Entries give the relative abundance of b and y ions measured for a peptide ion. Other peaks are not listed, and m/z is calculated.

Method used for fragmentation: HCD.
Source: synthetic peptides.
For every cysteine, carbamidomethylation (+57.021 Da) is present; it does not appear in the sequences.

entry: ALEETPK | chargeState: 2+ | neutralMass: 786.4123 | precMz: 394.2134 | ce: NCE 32
Mass, I, assignment
244.1656, 999, y2
603.2985, 694, y5
185.1284, 211, b2
345.2133, 189, y3
147.1128, 161, y1
474.2558, 148, y4
716.3825, 116, y6
358.6949, 26, y6 2+

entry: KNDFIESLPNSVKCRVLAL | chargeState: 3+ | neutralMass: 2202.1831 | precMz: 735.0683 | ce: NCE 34
Mass, I, assignment
628.8608, 999, y11 2+
1256.7144, 737, y11
859.5182, 667, y7
731.4233, 510, y6
358.1721, 311, b3
947.4833, 296, b8
618.3246, 284, b5
834.3992, 267, b7
1045.6187, 225, y9
505.2405, 205, b4
132.1019, 198, y1
793.4402, 198, y14 2+
958.5866, 195, y8
203.1390, 190, y2
243.1452, 187, b2
1159.6616, 178, y10
747.3672, 175, b6
430.2628, 160, y7 2+
728.9189, 135, y13 2+
571.3926, 122, y5
849.9822, 117, y15 2+
1038.0514, 99, y18 2+
580.3344, 94, y10 2+
685.4028, 91, y12 2+
523.3130, 68, y9 2+
923.5164, 57, y16 2+
981.0298, 49, y17 2+
417.7032, 48, b7 2+
374.1872, 39, b6 2+
479.7970, 37, y8 2+
623.3091, 30, b11 2+
1369.7985, 29, y12
316.2231, 22, y3
1044.5360, 21, b9
944.4909, 19, b16 2+
1456.8304, 19, y13
1158.5790, 16, b10

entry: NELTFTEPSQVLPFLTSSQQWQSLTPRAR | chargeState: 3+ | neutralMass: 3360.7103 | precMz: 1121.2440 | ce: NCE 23
Mass, I, assignment
1264.1744, 999, y22 2+
244.0928, 433, b2
357.1768, 370, b3
1379.2196, 331, y24 2+
458.2245, 255, b4
1328.6957, 225, y23 2+
1002.0265, 177, y17 2+
1452.7538, 152, y25 2+
1503.2776, 143, y26 2+
835.3832, 78, b7
1058.5685, 77, y18 2+
706.3406, 58, b6
1108.1028, 56, y19 2+
605.2930, 51, b5
175.1190, 41, y1
1370.7288, 36, y11
823.4239, 30, y14 2+
1215.6481, 25, y21 2+
464.7698, 19, y8 2+
879.9659, 15, y15 2+
1172.1321, 14, y20 2+
1242.6702, 13, y10

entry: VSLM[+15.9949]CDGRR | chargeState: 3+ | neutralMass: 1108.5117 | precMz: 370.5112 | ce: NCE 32
Mass, I, assignment
175.1190, 999, y1
505.7289, 654, y8 2+
194.6244, 614, y3 2+
405.6709, 314, y6 2+
388.2415, 305, y3
462.2129, 305, y7 2+
332.1532, 280, y5 2+
187.1077, 162, b2
252.1379, 46, y4 2+
503.2685, 27, y4